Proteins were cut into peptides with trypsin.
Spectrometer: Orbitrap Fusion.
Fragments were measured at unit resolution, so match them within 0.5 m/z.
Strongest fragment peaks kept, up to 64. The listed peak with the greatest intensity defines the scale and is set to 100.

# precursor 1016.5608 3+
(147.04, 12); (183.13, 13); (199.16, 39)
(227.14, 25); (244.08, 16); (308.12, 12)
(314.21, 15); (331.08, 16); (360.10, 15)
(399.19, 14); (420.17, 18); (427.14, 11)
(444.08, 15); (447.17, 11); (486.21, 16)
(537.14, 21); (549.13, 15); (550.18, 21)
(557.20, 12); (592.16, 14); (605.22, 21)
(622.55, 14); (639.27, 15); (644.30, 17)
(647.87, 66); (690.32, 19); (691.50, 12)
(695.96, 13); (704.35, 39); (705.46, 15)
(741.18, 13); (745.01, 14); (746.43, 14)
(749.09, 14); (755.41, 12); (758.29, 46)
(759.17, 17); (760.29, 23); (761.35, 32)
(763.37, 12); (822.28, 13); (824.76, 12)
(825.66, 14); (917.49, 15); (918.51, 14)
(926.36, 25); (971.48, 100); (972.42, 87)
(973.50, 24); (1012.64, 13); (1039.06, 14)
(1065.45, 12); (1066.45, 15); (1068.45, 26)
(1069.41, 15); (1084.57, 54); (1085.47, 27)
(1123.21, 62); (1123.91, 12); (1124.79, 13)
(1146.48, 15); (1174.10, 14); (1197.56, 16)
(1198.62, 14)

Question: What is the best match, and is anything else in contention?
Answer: LLSSDKNPPINDLIQSDILPILVEC[+57.0215]LK, probability 99%

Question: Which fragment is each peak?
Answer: y1+ 147.04, a2+ 199.16, b2+ 227.14, b3+ 314.21, y3+ 420.17, y8++ 486.21, y4+ 549.13, b6+ 644.30, b12++ 647.87, b13++ 704.35, b7+ 758.29, b7+ isotope 759.17, y6+ 761.35, y8+ 971.48, b19++ 1039.06, b10+ 1065.45, y9+ 1084.57, y9+ isotope 1085.47, y10+ 1197.56, y10+ isotope 1198.62